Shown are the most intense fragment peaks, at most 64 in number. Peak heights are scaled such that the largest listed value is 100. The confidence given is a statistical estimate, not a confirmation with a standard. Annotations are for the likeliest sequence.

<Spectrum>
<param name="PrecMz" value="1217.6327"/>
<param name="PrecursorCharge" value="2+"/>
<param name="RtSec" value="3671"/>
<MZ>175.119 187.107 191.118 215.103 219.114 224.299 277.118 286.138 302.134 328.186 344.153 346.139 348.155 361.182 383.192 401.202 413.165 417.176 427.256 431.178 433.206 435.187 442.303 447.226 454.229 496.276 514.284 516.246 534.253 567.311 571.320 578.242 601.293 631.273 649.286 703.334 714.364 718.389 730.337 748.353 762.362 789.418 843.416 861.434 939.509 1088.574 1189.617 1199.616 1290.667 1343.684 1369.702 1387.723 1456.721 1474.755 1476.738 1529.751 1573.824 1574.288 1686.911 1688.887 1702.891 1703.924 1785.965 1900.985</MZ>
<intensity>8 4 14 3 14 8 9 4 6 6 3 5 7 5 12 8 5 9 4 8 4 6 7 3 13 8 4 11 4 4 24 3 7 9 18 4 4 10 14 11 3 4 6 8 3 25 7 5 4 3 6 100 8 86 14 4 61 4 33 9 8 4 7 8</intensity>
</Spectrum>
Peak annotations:
175.119 y1 +R
361.182 y3 +GE
571.320 y5 +PI
718.389 y6 +F
789.418 y7 +A
1088.574 y10 +PTT
1189.617 y11 +T
1290.667 y12 +T
1387.723 y13 +P
1474.755 y14 +S
1573.824 y15 +V
1686.911 y16 +I
1785.965 y17 +V
1900.985 y18 +D
219.114 b2 +AF
348.155 b3 +E
435.187 b4 +S
534.253 b5 +V
649.286 b6 +D
748.353 b7 +V
861.434 b8 +I
344.153 y3-NH3
1369.702 y13-H2O
417.176 b4-H2O
516.246 b5-H2O
631.273 b6-H2O
730.337 b7-H2O
843.416 b8-H2O
191.118 a2
187.107 internal SV
215.103 internal VD
277.118 internal FE
286.138 internal SPT
302.134 internal SVD
328.186 internal DVI
401.202 internal SVDV
427.256 internal VDVI
431.178 internal ESVD
Putative IDs:
  AFESVDVIVSPTTPTTAFPIGER | high, 99%
Mods: none
Formula: C110H172N26O36
Calculated mass: 2433.2428 Da
Backbone bonds with an ion: 17 of 22
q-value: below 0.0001
Measured neutral mass: 2433.251 Da

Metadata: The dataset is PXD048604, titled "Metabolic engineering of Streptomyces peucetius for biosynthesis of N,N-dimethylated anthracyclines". Species: Streptomyces peucetius subsp. caesius. Peptides were generated by digestion with trypsin. Acquisition details: instrument Q Exactive HF, fragmentation HCD.